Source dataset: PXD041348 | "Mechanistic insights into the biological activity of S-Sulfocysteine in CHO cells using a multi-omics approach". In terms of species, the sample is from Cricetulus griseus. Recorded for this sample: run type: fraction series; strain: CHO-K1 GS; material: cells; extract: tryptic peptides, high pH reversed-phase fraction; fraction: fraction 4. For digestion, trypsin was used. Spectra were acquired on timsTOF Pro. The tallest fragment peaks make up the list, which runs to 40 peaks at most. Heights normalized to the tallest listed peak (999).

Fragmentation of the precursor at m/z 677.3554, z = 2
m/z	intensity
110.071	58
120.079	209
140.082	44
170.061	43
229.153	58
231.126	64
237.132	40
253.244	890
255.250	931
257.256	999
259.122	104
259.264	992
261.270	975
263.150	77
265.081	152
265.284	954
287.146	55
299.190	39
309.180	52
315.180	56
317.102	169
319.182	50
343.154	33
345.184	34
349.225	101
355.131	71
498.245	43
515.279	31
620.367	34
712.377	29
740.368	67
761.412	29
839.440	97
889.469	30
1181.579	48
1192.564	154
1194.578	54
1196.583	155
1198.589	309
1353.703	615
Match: [TMTpro]-C[Carbamidomethyl]QFVWGPR
Confidence: strong, 90%
Alternatives: n/a
Elemental formula: C56[13C]7H93N15[15N]2O14S
Intensity explained: 13%
Backbone bonds with an ion: 4 of 7
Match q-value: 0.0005
Observed mass: 1352.696 Da
Interpreted peaks: 120.079 imm. F, 498.245 y4-NH3, 515.279 y4, 712.377 a3, 740.368 b3, 761.412 y6, 839.440 b4, 889.469 y7, 1353.703 prec